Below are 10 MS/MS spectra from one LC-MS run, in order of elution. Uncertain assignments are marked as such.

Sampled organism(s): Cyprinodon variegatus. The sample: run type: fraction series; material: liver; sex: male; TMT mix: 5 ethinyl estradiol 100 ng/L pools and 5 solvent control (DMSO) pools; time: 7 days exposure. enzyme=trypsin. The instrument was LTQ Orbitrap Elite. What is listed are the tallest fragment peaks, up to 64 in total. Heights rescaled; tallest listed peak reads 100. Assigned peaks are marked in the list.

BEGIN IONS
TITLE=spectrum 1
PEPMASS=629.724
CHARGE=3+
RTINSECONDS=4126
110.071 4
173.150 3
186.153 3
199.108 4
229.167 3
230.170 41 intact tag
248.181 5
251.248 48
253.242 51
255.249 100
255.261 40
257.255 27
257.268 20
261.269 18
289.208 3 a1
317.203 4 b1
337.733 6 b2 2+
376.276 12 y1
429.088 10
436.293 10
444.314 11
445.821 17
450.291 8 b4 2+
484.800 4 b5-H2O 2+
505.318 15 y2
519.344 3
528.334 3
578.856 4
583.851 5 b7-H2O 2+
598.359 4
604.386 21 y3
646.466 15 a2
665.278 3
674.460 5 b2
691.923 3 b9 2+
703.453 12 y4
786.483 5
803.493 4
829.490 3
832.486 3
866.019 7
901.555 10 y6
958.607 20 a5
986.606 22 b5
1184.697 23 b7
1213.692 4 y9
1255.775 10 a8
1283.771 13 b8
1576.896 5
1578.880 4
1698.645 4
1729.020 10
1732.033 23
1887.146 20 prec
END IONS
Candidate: [+229.1629]-SK[+229.1629]PQSPTVVEK[+229.1629] (prob. 99%)

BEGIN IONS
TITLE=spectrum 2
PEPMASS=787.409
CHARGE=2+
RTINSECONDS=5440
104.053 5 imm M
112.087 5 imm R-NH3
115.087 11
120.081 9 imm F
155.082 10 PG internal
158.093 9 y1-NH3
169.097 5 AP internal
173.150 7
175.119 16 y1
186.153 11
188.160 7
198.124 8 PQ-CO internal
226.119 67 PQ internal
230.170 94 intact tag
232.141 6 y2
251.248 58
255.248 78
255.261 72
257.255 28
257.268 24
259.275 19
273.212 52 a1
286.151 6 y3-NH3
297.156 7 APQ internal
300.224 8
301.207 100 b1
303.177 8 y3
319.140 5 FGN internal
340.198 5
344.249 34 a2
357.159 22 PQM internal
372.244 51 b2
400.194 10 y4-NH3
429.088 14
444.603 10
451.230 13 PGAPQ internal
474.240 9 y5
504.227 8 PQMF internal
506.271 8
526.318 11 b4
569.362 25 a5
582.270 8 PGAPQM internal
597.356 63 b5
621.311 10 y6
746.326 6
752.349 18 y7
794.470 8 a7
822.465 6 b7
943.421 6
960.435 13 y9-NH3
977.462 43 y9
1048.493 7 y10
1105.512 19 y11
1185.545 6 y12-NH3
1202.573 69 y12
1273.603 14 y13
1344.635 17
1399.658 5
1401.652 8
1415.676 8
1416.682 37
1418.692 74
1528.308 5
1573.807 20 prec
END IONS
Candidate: [+229.1629]-AAPGAPQMFGNAGR (prob. 99%)

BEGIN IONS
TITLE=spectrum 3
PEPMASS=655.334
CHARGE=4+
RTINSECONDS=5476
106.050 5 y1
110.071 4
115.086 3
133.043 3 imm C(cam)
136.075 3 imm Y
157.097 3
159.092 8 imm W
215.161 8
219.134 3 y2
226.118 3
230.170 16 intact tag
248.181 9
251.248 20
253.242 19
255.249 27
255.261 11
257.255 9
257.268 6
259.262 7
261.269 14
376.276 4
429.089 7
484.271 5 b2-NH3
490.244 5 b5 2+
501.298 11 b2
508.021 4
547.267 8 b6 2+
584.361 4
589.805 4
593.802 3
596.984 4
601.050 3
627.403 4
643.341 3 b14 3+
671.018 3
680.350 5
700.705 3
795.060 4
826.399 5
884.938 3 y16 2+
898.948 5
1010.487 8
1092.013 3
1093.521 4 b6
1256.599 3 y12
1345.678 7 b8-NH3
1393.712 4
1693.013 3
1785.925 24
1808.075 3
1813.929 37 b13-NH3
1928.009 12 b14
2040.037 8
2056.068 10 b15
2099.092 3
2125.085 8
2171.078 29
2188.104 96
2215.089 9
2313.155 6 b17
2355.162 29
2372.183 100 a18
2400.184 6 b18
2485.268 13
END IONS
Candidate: [+229.1629]-RDYWENIRPASGRPQC[+57.0215]PSLS (prob. 99%)

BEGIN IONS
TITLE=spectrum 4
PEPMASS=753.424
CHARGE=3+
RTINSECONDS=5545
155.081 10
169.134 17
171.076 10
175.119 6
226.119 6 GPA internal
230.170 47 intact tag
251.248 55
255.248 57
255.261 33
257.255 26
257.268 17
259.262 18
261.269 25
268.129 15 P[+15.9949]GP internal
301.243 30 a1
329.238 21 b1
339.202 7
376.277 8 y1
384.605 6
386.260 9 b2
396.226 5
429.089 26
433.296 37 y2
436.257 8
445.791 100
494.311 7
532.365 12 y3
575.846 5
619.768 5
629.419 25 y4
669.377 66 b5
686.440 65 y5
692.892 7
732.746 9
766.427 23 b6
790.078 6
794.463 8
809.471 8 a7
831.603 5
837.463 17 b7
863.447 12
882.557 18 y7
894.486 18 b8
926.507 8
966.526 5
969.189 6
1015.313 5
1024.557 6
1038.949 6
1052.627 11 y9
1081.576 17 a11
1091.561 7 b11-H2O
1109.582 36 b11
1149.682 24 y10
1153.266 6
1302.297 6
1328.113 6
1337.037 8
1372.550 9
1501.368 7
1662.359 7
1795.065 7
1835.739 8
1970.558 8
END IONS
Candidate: [+229.1629]-VGP[+15.9949]P[+15.9949]GPAGASGPP[+15.9949]GPVGPVGK[+229.1629] (prob. 70%)

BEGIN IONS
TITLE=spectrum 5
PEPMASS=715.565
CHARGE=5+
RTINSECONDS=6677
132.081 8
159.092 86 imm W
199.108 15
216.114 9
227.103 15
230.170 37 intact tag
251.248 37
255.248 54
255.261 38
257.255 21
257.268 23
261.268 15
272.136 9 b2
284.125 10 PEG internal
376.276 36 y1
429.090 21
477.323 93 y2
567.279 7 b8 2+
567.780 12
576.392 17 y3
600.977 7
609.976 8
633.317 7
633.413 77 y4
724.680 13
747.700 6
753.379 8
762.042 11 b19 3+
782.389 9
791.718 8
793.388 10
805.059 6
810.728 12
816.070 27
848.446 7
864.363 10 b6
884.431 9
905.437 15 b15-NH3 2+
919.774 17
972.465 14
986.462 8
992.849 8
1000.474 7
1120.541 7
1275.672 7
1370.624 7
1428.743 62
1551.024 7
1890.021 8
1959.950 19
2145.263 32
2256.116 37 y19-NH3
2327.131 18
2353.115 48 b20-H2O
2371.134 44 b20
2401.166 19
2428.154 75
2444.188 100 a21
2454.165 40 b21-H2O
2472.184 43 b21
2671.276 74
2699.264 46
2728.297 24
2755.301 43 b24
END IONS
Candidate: RDYWENIRPASGRPQC[+57.0215]PSLSTPEGWGVTK[+229.1629] (prob. 90%)

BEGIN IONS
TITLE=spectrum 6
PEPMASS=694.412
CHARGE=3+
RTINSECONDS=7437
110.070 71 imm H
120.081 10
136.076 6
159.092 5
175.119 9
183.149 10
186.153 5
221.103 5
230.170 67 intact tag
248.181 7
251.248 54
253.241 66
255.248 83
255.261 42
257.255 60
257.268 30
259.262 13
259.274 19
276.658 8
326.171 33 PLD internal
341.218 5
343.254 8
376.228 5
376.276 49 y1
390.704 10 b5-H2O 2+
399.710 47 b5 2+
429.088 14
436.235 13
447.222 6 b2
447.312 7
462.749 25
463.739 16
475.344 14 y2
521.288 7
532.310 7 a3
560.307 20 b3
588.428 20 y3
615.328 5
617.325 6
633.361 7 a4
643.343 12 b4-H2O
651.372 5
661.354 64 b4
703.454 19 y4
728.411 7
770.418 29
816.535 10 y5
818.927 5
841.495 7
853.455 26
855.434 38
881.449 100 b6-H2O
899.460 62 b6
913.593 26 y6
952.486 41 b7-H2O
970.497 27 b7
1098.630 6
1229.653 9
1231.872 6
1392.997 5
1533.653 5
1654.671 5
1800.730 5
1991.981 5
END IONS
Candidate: [+229.1629]-C[+57.0215]GLTHTAVVPLDLVK[+229.1629] (prob. 99%)

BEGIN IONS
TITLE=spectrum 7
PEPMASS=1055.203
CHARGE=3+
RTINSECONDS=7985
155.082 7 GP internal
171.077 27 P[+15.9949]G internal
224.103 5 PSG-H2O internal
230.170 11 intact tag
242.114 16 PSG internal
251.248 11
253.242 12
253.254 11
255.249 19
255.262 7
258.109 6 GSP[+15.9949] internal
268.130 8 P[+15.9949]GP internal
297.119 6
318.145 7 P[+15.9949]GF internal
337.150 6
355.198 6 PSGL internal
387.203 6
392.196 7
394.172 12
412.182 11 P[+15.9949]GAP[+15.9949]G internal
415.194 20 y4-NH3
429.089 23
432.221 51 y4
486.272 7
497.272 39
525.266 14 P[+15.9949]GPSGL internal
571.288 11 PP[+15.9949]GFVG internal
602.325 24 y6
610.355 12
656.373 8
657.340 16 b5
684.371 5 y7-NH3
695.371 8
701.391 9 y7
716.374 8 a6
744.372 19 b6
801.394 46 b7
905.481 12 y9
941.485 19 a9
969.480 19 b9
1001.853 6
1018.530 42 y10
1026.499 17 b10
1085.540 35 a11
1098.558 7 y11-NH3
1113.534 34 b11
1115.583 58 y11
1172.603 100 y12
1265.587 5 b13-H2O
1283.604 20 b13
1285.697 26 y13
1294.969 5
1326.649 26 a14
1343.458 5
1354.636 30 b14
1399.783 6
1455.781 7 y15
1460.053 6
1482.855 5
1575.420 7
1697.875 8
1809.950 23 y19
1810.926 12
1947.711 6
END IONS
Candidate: [+229.1629]-GPSGESGPAGSP[+15.9949]GAP[+15.9949]GPSGLLGPP[+15.9949]GFVGLP[+15.9949]GSR (prob. 70%)

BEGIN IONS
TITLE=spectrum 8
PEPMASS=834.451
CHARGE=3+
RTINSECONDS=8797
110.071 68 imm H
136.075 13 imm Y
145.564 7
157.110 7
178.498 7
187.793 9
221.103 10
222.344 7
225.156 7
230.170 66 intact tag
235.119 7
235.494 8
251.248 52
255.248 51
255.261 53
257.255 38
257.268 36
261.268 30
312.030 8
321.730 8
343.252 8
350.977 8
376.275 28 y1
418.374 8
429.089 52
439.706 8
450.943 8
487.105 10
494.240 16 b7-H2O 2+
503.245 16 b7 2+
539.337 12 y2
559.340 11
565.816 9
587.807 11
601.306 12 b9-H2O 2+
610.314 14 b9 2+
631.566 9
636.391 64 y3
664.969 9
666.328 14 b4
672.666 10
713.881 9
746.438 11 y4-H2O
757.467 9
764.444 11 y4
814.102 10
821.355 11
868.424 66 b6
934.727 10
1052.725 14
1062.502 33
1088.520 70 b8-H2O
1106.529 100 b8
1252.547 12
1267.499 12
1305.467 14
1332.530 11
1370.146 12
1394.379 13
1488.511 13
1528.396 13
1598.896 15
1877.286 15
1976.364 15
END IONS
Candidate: [+229.1629]-TYGDTTHTLIEYLQPYK[+229.1629] (prob. 99%)

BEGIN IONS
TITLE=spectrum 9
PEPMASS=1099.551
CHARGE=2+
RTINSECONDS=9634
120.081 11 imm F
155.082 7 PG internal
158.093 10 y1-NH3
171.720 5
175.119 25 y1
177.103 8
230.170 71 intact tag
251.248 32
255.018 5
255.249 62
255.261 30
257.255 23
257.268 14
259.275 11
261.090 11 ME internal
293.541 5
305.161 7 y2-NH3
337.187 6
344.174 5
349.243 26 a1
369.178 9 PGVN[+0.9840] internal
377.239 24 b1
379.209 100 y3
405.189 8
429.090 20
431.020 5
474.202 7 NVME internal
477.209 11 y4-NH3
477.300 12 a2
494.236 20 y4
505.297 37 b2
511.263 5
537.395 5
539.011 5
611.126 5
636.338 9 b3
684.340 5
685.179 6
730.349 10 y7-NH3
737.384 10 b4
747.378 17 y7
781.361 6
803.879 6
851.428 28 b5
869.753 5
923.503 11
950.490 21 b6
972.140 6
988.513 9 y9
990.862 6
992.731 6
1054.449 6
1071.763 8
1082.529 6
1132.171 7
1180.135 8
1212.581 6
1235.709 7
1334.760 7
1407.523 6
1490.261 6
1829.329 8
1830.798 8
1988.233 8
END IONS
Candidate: [+229.1629]-FQMTNVMELQPGVN[+0.9840]GFR (prob. 99%)

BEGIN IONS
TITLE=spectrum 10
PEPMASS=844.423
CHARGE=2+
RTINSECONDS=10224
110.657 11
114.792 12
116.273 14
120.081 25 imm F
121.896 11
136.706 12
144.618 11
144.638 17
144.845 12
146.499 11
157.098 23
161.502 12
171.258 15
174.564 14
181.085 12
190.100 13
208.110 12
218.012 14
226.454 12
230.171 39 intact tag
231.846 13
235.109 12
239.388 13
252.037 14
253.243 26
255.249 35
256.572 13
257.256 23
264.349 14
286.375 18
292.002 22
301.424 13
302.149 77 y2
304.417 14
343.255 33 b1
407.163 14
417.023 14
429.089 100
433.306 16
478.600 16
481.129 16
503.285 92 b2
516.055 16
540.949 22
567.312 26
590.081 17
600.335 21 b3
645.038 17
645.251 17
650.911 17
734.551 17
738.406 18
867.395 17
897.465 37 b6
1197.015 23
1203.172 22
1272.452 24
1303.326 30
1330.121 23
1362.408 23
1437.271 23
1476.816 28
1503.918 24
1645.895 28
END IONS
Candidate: [+229.1629]-LC[+57.0215]PPAEPGTFSPW (prob. 50%)